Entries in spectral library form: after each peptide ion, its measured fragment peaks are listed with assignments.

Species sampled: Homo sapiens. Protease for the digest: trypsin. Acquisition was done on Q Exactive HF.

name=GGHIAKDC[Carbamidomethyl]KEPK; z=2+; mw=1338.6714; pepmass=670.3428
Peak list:
110.071 1644 (immonium H), 129.102 1144 (y1-H2O), 134.636 1079, 144.813 1272, 147.112 999 (y1),
244.166 8984 (y2), 252.110 10000 (b3), 365.195 1736 (b4), 436.231 1476 (b5), 643.500 1096,
661.333 1570 (y5), 687.589 1052, 975.492 1400 (y8), 1013.429 1068
Reliability: 0.99